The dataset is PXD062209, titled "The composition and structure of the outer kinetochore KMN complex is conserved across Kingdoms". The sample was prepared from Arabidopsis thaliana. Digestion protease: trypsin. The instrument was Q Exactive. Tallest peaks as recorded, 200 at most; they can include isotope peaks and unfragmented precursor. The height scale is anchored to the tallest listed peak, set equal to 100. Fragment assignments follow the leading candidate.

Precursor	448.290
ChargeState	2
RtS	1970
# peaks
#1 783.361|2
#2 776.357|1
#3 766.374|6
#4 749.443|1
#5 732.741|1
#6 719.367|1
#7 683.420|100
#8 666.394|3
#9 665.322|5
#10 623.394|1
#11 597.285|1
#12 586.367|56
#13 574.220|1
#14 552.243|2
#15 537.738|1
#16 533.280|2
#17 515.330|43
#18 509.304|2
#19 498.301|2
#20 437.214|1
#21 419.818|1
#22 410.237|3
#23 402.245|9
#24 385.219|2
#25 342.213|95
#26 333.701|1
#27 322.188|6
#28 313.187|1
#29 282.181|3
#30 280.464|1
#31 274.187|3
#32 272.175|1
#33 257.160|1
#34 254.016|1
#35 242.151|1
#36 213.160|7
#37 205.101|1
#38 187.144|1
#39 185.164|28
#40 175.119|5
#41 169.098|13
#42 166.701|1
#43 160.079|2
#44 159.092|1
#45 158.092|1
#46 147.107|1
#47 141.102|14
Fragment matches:
- y1, 175.12
- y2, 274.19
- y3, 402.25
- y4, 515.33
- y5, 586.37
- y6, 683.42
- y6^2+, 342.21
- b2, 213.16
- y1-17, 158.09
- y2-17, 257.16
- y3-17, 385.22
- y4-17, 498.30
- y6-17, 666.39
- y6-17^2+, 333.70
- a2, 185.16
- int. PA-28, 141.10
- int. PA, 169.10
- int. LQ, 242.15
- int. PAL, 282.18
- int. ALQ, 313.19
- int. PALQ, 410.24
- int. PALQV, 509.30
First choice: LVPALQVR - secure
Calculated monoisotopic mass: 894.5651 Da; Share of listed intensity explained: 91%; Bond coverage: 6 of 7; Order taken from the database: L1-V2